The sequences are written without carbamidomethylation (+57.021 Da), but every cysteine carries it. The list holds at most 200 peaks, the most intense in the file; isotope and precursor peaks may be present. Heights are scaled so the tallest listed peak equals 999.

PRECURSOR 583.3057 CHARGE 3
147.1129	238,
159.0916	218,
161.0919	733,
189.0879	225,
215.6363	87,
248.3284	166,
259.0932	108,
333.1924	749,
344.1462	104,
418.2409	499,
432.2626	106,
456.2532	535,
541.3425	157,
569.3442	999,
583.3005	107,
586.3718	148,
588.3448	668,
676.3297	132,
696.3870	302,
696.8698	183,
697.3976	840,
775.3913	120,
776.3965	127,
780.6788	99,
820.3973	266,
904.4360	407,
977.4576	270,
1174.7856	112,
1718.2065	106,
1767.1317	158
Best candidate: RLEGLQFEVDEVWK [99%]
Formula: C80H122N20O24; Calculated mass: 1746.8941 Da; Precursor error: +0.7 ppm; Matched intensity: 53%; Species: Caenorhabditis elegans; Observed mass: 1746.895 Da
Peak annotations: y1 = 147.1129, y2 = 333.1924, y3 = 432.2626, y5 = 676.3297, y6 = 775.3913, y7 = 904.4360, b4 = 456.2532, b5 = 569.3442, b6 = 697.3976, a5 = 541.3425, p 3+ = 583.3005, EVD internal = 344.1462, imm. W = 159.0916

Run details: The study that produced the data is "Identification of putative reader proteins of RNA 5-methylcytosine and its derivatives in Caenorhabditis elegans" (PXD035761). Taxon: Caenorhabditis elegans. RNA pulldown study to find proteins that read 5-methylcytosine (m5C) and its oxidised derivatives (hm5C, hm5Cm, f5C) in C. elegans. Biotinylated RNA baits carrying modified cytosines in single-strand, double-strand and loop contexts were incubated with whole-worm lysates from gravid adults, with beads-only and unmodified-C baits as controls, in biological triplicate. Sample details: material: whole worm lysate, RNA bait pulldown; time: gravid adult; medium: NGM plates with E. coli HB101. Protein digestion was performed with trypsin. Mass spectrometer: Q Exactive. Multiply charged fragments may be listed at their singly charged m/z, since the data were charge-deconvoluted.